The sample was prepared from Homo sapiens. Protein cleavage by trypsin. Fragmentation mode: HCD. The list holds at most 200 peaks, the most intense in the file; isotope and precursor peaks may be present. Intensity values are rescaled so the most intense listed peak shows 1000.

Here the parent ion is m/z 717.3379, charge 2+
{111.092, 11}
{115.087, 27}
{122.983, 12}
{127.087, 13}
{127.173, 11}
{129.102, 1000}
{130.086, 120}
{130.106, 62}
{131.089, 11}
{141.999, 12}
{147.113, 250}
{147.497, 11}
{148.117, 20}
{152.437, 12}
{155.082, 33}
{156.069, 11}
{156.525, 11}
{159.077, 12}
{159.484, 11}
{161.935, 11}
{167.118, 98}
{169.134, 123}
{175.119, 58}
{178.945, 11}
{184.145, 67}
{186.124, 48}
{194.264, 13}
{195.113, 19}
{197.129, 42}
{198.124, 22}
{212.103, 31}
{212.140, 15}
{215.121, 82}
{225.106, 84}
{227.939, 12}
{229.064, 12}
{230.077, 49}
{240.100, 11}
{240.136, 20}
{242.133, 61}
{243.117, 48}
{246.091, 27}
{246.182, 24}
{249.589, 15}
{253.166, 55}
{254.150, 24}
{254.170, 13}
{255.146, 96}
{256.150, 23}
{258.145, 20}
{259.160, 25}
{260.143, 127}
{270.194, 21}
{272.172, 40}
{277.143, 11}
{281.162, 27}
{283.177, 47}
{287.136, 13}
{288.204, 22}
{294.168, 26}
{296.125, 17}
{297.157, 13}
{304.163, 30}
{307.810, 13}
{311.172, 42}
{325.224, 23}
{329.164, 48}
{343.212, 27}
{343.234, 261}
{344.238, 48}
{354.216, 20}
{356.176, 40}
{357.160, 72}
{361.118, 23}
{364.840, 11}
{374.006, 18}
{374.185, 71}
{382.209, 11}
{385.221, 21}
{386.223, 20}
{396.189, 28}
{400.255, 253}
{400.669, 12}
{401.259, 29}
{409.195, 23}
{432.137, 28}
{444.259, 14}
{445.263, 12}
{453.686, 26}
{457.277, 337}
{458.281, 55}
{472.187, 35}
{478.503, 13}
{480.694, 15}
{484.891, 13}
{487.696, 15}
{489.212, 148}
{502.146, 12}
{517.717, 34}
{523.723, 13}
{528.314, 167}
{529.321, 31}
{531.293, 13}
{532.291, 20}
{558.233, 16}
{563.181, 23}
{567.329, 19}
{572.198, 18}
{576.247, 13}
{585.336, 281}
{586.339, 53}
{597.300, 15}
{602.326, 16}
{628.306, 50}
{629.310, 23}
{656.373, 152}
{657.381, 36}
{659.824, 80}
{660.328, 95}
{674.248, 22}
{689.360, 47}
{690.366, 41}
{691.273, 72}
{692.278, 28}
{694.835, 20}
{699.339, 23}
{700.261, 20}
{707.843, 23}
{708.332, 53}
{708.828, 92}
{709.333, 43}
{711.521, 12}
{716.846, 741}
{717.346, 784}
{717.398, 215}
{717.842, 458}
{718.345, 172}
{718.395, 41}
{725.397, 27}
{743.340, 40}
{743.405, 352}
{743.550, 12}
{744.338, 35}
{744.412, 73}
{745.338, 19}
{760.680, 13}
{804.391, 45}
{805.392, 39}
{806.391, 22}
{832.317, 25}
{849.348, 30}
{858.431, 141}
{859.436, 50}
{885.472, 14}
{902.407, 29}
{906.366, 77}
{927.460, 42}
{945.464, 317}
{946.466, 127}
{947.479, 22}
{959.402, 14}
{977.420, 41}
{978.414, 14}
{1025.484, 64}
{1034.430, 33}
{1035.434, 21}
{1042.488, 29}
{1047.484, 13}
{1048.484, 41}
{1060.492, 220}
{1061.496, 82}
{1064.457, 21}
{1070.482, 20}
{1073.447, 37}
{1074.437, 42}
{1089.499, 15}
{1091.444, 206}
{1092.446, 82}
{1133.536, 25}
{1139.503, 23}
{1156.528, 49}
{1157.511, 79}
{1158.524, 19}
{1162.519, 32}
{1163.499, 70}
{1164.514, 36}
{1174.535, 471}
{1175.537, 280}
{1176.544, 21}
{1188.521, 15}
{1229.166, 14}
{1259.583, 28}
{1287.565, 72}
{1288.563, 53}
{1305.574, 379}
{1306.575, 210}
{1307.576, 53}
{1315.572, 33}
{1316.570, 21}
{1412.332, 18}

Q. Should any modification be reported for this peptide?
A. Yes. Present: deamidation on N6.

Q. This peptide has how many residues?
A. It contains 15 residues.

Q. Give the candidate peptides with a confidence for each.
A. KMNDSN(deam)SAGAGGPVK
Probability correct: 99%
Competing matches: none found

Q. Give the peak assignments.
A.
mz,ion
127.087,internal-GP-CO
129.102,y1-H2O
130.086,y1-NH3
130.106,y1-H2O isotope
131.089,y1-NH3 isotope
147.113,y1
148.117,y1 isotope
155.082,internal-GP
159.077,internal-SA
169.134,internal-PV-CO
197.129,internal-PV
212.103,internal-GGP
230.077,internal-ND
242.133,b2-H2O
243.117,b2-NH3
246.091,internal-MN
246.182,y2
254.150,internal-GPV
260.143,b2
287.136,internal-SAGA
311.172,internal-GGPV
325.224,y3-H2O
343.234,y3
344.238,y3 isotope
356.176,b3-H2O
357.160,b3-NH3
361.118,internal-MND
374.185,b3
400.255,y4
401.259,y4 isotope
432.137,internal-NDSN(deam)
453.686,b9++
457.277,y5
458.281,y5 isotope
472.187,b4-NH3
480.694,b10-NH3++
489.212,b4
517.717,b11++
528.314,y6
529.321,y6 isotope
558.233,b5-H2O
576.247,b5
585.336,y7
586.339,y7 isotope
656.373,y8
657.381,y8 isotope
674.248,b6-NH3
691.273,b6
692.278,b6 isotope
708.332,prec-H2O++
708.828,prec-NH3++
709.333,prec-NH3++ isotope
725.397,y9-H2O
743.405,y9
744.412,y9 isotope
832.317,b8-NH3
849.348,b8
858.431,y10
859.436,y10 isotope
906.366,b9
927.460,y11-H2O
945.464,y11
946.466,y11 isotope
1034.430,b11
1035.434,b11 isotope
1042.488,y12-H2O
1060.492,y12
1061.496,y12 isotope
1091.444,b12
1092.446,b12 isotope
1156.528,y13-H2O
1157.511,y13-NH3
1158.524,y13-NH3 isotope
1174.535,y13
1175.537,y13 isotope
1176.544,y13 2nd isotope
1287.565,b14
1288.563,b14 isotope
1305.574,y14
1306.575,y14 isotope
1307.576,y14 2nd isotope

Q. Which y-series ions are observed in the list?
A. y1, y2, y3, y4, y5, y6, y7, y8, y9, y10, y11, y12, y13 and y14.